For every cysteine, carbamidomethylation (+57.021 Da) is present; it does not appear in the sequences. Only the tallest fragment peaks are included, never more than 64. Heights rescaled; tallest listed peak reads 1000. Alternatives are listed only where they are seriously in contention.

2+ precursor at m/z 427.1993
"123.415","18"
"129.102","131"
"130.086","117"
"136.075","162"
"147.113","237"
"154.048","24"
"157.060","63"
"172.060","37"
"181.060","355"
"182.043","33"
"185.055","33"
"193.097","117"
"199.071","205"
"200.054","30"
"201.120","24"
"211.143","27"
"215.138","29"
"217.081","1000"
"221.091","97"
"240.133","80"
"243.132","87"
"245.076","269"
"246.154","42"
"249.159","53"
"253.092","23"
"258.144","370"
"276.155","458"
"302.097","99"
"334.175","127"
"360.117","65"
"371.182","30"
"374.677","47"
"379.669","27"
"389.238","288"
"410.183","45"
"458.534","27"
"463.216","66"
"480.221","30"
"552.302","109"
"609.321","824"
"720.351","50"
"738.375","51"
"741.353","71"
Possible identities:
1) DEGYIEK (confidence 99%)
PTMs: none
Formula: C37H56N8O15
Theoretical neutral mass: 852.3865 Da
Precursor mass error: -2.9 ppm
Stretches of unproven order: D1-E2
Labelled peaks:
a2	217.08
y5	609.32
y2	276.16
y2-H2O	258.14
y3	389.24
b2	245.08
y1	147.11
Imm-Y	136.08
y1-H2O	129.10
internal-GYI	334.18
internal-GY-CO	193.10
y1-NH3	130.09
y4	552.30
b3	302.10
internal-GY	221.09
internal-IE	243.13
internal-EGYI	463.22
y6-H2O	720.35
internal-IE-CO	215.14

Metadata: The peptides result from digestion with trypsin. The spectra come from LTQ Orbitrap Elite, and fragmentation was by HCD.